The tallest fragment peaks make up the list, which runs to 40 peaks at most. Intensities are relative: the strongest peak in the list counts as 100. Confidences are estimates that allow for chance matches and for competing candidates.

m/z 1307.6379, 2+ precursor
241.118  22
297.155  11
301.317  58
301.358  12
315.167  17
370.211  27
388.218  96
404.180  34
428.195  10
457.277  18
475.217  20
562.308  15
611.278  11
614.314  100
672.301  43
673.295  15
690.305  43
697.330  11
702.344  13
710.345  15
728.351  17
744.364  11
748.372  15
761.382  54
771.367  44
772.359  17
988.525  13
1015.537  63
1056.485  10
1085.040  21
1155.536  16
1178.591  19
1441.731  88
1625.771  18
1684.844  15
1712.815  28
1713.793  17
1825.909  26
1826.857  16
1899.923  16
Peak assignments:
b4-18 297.155
b4 315.167
y4-18 370.211
y4 388.218
b5-18 428.195
y6 614.314
b8-18 697.330
y7-17 744.364
y7 761.382
b9 772.359
y9 988.525
b13-18 1056.485
y22^2 1085.040
b14-18 1155.536
y13 1441.731
y16 1684.844
y18-17 1825.909
y19 1899.923
Best candidate: AVGSMPTAGSAGSVPENLNLFPEPGSK
Confidence in the match: probable
Elemental formula: C113H180N30O39S
Calculated mass: 2613.2745 Da
Error: -5.1 ppm
Backbone bonds with an ion: 10 of 26
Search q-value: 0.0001
Source protein: Stromal membrane-associated protein 2 (Smap2, Q7TN29)
Organism: Mus musculus
Order taken from the database: A1-S4, P6-A8, S10-A11, G12-V14, P15-L18, N19-L20, P22-E23, P24-K27

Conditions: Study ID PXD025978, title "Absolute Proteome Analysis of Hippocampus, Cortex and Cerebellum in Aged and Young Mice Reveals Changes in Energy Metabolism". Species: Mus musculus. Sample details: strain: C57BL/10J; extract: SDS lysate, MED FASP LysC and trypsin digest. The proteins were cleaved with trypsin. Spectra from Q Exactive HF, fragmentation method HCD.